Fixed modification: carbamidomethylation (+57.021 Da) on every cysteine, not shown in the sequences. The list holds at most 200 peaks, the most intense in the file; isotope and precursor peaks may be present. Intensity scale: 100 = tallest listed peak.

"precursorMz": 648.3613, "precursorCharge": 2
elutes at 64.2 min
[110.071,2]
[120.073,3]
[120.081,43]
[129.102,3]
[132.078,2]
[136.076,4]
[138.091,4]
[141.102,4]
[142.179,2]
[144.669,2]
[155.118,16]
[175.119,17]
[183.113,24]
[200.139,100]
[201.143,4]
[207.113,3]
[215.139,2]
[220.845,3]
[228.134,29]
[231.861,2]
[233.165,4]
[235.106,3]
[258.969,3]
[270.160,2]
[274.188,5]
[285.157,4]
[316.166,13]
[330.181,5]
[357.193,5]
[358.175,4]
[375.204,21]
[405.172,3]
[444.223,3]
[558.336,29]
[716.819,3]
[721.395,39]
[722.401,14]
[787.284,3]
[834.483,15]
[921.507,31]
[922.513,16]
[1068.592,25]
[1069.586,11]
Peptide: NLFSLYGNIVR (prob. 0.99)
Mods: none
Chemical formula: C60H94N16O16
Error: +3.6 ppm
Matched intensity: 78%
Bonds covered: 7 of 10
Observed mass: 1294.708 Da
Peptide ends: one end was not made by the enzyme
Order not fixed by the main ion series: N1-L2, G7-I9
Fragment annotation:
200.139: a2
120.081: immonium F
721.395: y6
921.507: y8
228.134: b2
558.336: y5
1068.592: y9
375.204: b3
175.119: y1
922.513: y8 isotope
834.483: y7
722.401: y6 isotope
274.188: y2
357.193: b3-H2O
201.143: a2 isotope
358.175: b3-NH3
136.076: immonium Y
285.157: int GNI
207.113: int FS-CO
444.223: b4-H2O
235.106: int FS

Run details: The sample was sourced from Arabidopsis thaliana. Recorded for this sample: material: seedlings, 3 days old; strain: Col-0; genotype: wild type (no FLAG tag); extract: anti-FLAG immunoprecipitate; method: in-gel digest, nanoLC-MS/MS Q Exactive. Proteins were proteolysed with trypsin. Fragmentation mode: HCD.